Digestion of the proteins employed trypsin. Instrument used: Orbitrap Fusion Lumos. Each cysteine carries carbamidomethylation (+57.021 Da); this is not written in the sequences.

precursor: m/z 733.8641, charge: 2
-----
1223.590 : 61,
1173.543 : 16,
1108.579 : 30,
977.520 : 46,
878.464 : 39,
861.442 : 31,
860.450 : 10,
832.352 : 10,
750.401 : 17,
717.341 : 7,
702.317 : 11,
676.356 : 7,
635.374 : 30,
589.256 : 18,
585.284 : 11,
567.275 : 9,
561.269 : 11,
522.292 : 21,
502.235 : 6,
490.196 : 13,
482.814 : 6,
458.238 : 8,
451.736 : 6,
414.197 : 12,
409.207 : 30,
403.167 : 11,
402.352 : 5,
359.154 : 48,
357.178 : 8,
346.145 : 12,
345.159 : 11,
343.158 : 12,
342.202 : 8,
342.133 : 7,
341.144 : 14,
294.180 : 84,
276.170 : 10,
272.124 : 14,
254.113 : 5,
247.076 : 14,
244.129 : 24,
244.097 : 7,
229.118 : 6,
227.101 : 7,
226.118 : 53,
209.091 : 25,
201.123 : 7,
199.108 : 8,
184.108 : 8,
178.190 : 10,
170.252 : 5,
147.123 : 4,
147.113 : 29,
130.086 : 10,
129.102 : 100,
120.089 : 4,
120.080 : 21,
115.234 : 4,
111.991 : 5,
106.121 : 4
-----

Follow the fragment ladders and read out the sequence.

The 2+ precursor at m/z 733.8641 corresponds to a neutral mass of 1465.714 Da.

y ladder, starting at 19.018 for water plus a proton, read from the C-terminus:
y1 147.113: +128.095 = K
y2 294.180: +147.067 = F
y3 409.207: +115.027 = D
y4 522.292: +113.085 = L/I
y5 635.374: +113.082 = L/I
y6 750.401: +115.027 = D
y7 878.464: +128.063 = Q
y8 977.520: +99.056 = V
y9 1108.579: +131.059 = M
y10 1223.590: +115.011 = D
Whole peptide (MH+) minus the last y ion: 243.13 = a gap (could be D + K, or R + S, in either order)

Start at 1.007 (a proton) and follow the b series from the N-terminus:
b2 244.129: +243.122 = a gap (could be D + K, or R + S, in either order)
b3 359.154: +115.025 = D
b4 490.196: +131.042 = M
b5 589.256: +99.060 = V
b7 832.352: +243.096 = a gap (could be D + Q, or E + N, or G + W, in either order)
b? 1173.543: +341.191 = unidentified residues
What remains between the final b ion and the whole peptide (MH+, less water)? 275.17 = a gap (could be F + K, in either order)

Reading, N- to C-terminus: {243.122}DMVQDLLDFK (unresolved stretches are given as masses). Mass does not tell L from I, so L stands for either.

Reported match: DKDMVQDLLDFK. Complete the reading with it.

243.122 Da is DK, whose residues add up to 243.122.
The whole peptide comes to 1465.712 Da, against 1465.714 measured.

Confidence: very high
Fragment annotation: y1-H2O 129.102 | y2 294.180 | y10 1223.590 | b2-H2O 226.118 | b3 359.154 | y8 977.520 | y7 878.464 | y7-NH3 861.442 | y3 409.207 | y5 635.374 | y9 1108.579 | y1 147.113 | b2 244.129 | y4 522.292 | immonium F 120.080 | b5 589.256 | y6 750.401 | b10 1173.543 | b3-H2O 341.144 | internal-DM 247.076 | b4 490.196 | internal-DMV 346.145 | internal-VQD 343.158 | a5 561.269 | b7 832.352 | y1-NH3 130.086 | y7-H2O 860.450 | y2-H2O 276.170 | internal-DLL 342.202 | internal-QDL 357.178 | y11++ 676.356 | internal-DL-CO 201.123 | b2-NH3 227.101 | b3-NH3 342.133 | internal-DL 229.118